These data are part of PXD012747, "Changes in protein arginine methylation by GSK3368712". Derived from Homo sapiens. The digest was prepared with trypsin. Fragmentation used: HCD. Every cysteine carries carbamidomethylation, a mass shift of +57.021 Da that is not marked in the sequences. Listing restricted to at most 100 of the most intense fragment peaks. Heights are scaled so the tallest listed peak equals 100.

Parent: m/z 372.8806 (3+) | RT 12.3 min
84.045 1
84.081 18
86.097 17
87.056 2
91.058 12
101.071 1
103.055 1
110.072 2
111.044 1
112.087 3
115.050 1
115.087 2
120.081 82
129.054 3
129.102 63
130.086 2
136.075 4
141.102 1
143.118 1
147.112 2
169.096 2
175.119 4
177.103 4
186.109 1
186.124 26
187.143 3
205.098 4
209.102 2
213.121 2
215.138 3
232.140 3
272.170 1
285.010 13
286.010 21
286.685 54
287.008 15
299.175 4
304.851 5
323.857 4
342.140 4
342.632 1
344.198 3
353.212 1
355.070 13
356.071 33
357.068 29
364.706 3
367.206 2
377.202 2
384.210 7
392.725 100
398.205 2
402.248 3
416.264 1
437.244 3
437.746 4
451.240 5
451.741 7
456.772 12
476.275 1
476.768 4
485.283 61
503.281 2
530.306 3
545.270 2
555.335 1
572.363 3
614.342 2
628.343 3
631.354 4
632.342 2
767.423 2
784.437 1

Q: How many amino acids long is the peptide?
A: Residue count: 10.

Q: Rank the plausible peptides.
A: FGKPDGLR(+14.02)GR
Probability correct: 99%
Competing matches: none close

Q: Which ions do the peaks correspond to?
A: 392.725: y7++; 120.081: Imm-F; 485.283: y9++; 286.685: y5++; 186.124: GK internal; 84.081: Imm-K-NH3; 86.097: Imm-L/I; 456.772: y8++; 384.210: y7-NH3++; 304.851: y8+++; 177.103: a2; 476.768: y9-NH3++; 205.098: b2; 175.119: y1; 323.857: y9+++; 232.140: y2; 344.198: y6++; 572.363: y5; 112.087: Imm-R-NH3; 767.423: y7-NH3; 398.205: GKPD internal; 367.206: precursor-NH3+++; 545.270: b5; 555.335: y5-NH3; 476.275: y9-H2O++; 784.437: y7